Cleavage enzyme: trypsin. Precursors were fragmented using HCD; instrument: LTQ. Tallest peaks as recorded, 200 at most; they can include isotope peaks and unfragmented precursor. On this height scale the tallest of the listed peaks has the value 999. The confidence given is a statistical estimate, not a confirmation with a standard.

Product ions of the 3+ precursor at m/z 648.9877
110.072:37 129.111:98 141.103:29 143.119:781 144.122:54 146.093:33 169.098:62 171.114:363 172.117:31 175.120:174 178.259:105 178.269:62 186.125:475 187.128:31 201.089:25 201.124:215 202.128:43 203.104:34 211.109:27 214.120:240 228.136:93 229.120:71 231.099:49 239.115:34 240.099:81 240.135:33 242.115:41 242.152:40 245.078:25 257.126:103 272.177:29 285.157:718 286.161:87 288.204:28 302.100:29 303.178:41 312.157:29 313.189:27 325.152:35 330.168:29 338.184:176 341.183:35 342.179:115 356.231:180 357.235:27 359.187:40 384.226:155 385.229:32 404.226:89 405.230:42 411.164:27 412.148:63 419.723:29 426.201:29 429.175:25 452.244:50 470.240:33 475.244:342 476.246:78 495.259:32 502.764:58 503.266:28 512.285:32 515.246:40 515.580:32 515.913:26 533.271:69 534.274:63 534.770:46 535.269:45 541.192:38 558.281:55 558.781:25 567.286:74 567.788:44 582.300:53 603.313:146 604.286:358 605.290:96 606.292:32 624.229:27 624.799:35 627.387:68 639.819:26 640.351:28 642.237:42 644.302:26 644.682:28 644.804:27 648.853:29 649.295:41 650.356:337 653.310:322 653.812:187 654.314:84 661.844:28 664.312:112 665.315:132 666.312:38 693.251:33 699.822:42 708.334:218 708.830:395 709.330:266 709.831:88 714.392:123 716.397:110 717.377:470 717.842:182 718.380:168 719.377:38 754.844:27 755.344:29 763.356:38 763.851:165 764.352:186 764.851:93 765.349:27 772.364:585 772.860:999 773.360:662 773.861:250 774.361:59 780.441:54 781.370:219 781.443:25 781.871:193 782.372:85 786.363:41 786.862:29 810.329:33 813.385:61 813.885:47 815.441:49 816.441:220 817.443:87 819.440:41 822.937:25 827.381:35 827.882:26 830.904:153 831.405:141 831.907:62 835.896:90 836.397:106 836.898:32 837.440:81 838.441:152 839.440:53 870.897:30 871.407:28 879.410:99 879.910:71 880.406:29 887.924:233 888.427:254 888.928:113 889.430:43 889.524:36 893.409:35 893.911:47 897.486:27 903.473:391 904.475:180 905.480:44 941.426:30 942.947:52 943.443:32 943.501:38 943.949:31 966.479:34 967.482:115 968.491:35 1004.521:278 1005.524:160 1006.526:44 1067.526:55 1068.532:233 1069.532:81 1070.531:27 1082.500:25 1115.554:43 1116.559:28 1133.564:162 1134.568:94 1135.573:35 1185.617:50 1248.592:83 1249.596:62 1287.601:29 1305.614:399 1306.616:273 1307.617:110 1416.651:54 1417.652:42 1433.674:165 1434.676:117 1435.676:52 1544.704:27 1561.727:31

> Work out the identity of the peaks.
immonium H at 110.072, a(2) at 143.119, a(2) M+1 at 144.122, b(2) at 171.114, b(2) M+1 at 172.117, y(1) at 175.120, internal VN-CO at 186.125, internal VN-CO M+1 at 187.128, internal ET-CO at 203.104, internal VN at 214.120, internal VQ at 228.136, internal ET at 231.099, internal DE at 245.078, internal QQ at 257.126, b(3) at 285.157, b(3) M+1 at 286.161, internal GDE at 302.100, internal VNV at 313.189, y(2) at 338.184, internal NVQ at 342.179, a(4) at 356.231, a(4) M+1 at 357.235, y(5)++ at 359.187, b(4) at 384.226, b(4) M+1 at 385.229, internal QQGD at 429.175, y(7)++ at 452.244, internal NVQQ at 470.240, y(3) at 475.244, y(3) M+1 at 476.246, b(5)-NH3 at 495.259, y(8)++ at 502.764, y(8)++ M+1 at 503.266, b(5) at 512.285, y(9)-H2O++ at 558.281, y(9)-H2O++ M+1 at 558.781, y(9)++ at 567.286, y(9)++ M+1 at 567.788, y(4) at 604.286, y(4) M+1 at 605.290, y(4) M+2 at 606.292, y(10)++ at 624.799, y(11)-H2O++ at 644.302, y(11)-NH3++ at 644.804, y(11)++ at 653.310, y(11)++ M+1 at 653.812, y(11)++ M+2 at 654.314, y(12)-H2O++ at 708.334, y(12)-NH3++ at 708.830, y(12)-NH3++ M+1 at 709.330, y(12)-NH3++ M+2 at 709.831, y(5) at 717.377, y(5) M+1 at 718.380, y(5) M+2 at 719.377, y(13)-H2O++ at 772.364, y(13)-NH3++ at 772.860, y(13)-NH3++ M+1 at 773.360, y(13)-NH3++ M+2 at 773.861, y(13)-NH3++ M+3 at 774.361, y(13)++ at 781.370, y(13)++ M+1 at 781.871, y(13)++ M+2 at 782.372, y(6) at 816.441, y(6) M+1 at 817.443, y(14)++ at 830.904, y(14)++ M+1 at 831.405, y(14)++ M+2 at 831.907, y(15)-NH3++ at 879.410, y(15)-NH3++ M+1 at 879.910, y(15)-NH3++ M+2 at 880.406, y(15)++ at 887.924, y(15)++ M+1 at 888.427, y(15)++ M+2 at 888.928, y(15)++ M+3 at 889.430, y(7) at 903.473, y(7) M+1 at 904.475, y(7) M+2 at 905.480, y(8) at 1004.521, y(8) M+1 at 1005.524, y(8) M+2 at 1006.526, y(9)-H2O at 1115.554, y(9)-H2O M+1 at 1116.559, y(9) at 1133.564, y(9) M+1 at 1134.568, y(9) M+2 at 1135.573, y(10) at 1248.592, y(10) M+1 at 1249.596, y(11)-H2O at 1287.601, y(11) at 1305.614, y(11) M+1 at 1306.616, y(11) M+2 at 1307.617, y(12)-NH3 at 1416.651, y(12)-NH3 M+1 at 1417.652, y(12) at 1433.674, y(12) M+1 at 1434.676, y(12) M+2 at 1435.676, y(13)-NH3 at 1544.704, y(13) at 1561.727

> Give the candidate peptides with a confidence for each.
AVNVQQGDETSVLEHYR, 0.99

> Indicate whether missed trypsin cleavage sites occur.
No.

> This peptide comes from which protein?
Alpha-glucosidase protein (aglA, Q2KCC1), residues 446 to 462.